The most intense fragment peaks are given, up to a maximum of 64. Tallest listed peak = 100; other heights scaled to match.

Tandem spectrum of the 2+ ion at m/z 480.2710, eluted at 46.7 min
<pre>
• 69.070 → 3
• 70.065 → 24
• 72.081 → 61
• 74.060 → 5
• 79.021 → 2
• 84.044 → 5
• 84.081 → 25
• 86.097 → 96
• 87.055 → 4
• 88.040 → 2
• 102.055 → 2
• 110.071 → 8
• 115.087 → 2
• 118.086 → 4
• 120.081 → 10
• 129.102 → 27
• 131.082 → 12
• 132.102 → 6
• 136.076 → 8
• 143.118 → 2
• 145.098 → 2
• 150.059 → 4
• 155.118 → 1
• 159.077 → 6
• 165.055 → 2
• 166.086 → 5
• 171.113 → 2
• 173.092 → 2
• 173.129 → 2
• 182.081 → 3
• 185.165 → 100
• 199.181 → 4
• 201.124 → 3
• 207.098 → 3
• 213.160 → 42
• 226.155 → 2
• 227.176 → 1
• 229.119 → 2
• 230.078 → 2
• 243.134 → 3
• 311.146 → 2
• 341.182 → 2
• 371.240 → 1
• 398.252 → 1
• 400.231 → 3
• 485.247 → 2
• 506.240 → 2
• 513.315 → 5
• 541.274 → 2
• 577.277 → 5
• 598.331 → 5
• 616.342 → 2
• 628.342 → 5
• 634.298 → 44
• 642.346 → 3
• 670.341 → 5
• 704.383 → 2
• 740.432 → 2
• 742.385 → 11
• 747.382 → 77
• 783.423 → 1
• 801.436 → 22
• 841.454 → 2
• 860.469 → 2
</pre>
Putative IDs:
1. VIIGARAEM (0.99)
Formula: C41H74N12O12S
Theoretical neutral mass: 958.5270 Da
Mass error: +0.5 ppm
Species: Homo sapiens
Order taken from the database: R6-E8
What each peak is: 72.081 is immonium V, 84.044 is immonium E-H2O, 86.097 is immonium L/I, 102.055 is immonium E, 143.118 is IG-CO internal, 150.059 is y1, 171.113 is IG internal, 185.165 is a2, 199.181 is II-CO internal, 213.160 is b2, 227.176 is II internal, 398.252 is IGAR internal, 506.240 is y4, 577.277 is y5, 634.298 is y6, 747.382 is y7, 860.469 is y8

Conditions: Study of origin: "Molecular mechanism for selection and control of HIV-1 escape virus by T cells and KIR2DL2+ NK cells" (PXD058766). Organisms in this study: Homo sapiens and Human immunodeficiency virus 1. Recorded for this sample: strain: CD4.221-C*12:02; material: B lymphoblastoid cells; treatment: HIV-1 NL4-3 PolV472A infection; genotype: virus Pol V472A mutant; time: 3 days post infection; extract: HLA class I peptides (W6/32 immunoprecipitation); fraction: even fraction pool. No protease step here; the peptides were measured undigested. MS instrument: Q Exactive HF.